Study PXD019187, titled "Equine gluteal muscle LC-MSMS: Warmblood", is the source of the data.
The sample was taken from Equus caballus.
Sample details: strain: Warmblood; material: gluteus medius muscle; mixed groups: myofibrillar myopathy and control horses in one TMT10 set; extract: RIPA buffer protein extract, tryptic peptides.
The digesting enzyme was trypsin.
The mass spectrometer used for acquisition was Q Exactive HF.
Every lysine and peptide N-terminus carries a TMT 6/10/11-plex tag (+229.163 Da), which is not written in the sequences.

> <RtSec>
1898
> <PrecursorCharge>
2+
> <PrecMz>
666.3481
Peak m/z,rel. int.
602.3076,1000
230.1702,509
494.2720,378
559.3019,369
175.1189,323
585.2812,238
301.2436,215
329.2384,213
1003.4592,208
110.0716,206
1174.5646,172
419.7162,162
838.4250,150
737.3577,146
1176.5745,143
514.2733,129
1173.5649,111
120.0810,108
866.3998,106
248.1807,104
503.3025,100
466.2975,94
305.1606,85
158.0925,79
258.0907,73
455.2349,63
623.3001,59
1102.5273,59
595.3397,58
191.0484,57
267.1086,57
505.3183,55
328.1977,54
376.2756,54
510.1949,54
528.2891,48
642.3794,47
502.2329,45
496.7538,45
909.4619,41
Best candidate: VHEGADATFR
Assignment confidence: 99%
PTMs: only the fixed ones
Molecular formula: C55[13C]4H91N16[15N]O18
Theoretical neutral mass: 1330.6833 Da
Precursor error: -1.2 ppm
Explained intensity: 52%
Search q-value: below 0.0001
Organism: Equus caballus
Ions assigned:
imm H: 110.0716
imm F: 120.0810
y1-NH3: 158.0925
y1: 175.1189
tag ion: 230.1702
internal HE: 267.1086
a1: 301.2436
b1: 329.2384
b6^2: 419.7162
b7^2: 455.2349
b2: 466.2975
y4: 494.2720
b8-H2O^2: 496.7538
y9^2: 502.2329
b3: 595.3397
y7: 737.3577
b6: 838.4250
y8: 866.3998
b7: 909.4619
y9: 1003.4592